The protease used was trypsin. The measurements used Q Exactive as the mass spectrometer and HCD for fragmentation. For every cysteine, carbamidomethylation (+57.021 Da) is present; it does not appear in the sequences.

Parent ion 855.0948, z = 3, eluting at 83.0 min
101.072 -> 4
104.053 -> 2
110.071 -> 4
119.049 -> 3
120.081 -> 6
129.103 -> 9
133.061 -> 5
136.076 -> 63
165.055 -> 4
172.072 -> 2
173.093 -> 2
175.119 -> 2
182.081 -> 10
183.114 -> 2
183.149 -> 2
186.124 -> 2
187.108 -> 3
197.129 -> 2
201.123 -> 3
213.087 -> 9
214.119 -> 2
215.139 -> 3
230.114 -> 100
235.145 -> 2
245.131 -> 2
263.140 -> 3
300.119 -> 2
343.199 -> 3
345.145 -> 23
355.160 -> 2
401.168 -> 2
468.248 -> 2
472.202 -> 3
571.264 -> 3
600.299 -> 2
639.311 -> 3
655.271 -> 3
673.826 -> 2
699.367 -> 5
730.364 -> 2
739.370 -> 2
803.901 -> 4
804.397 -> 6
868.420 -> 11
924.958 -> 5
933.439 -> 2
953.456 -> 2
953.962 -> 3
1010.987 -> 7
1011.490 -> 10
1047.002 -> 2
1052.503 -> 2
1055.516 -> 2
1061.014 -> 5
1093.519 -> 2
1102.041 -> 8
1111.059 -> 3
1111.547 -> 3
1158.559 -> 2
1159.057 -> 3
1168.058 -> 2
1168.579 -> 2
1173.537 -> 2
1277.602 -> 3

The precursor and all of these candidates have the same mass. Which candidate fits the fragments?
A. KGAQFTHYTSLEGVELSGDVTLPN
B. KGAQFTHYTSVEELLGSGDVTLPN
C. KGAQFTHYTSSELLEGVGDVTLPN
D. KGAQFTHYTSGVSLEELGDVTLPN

Answer: D

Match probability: 99%
Peak identities: 230.114 [y2], 136.076 [imm(Y)], 868.420 [b16^2], 1011.490 [b19^2 isotope], 213.087 [y2-NH3], 1102.041 [b21-H2O^2], 1010.987 [b19^2], 120.081 [b3-H2O^2], 804.397 [b15^2 isotope], 133.061 [y1], 924.958 [b17^2], 803.901 [b15^2], 101.072 [imm(Q)], 110.071 [imm(H)], 1111.059 [b21^2], 343.199 [y3], 201.123 [internal-SL], 1159.057 [b22-NH3^2], 215.139 [internal-TL], 1277.602 [b12], 953.962 [b18^2 isotope], 187.108 [internal-VS], 639.311 [b12^2], 730.364 [b14-H2O^2], 739.370 [b14^2], 953.456 [b18^2], 186.124 [b2], 1158.559 [b22-H2O^2], 933.439 [b8], 197.129 [internal-TL-H2O], 183.114 [internal-SL-H2O], 673.826 [b13-H2O^2]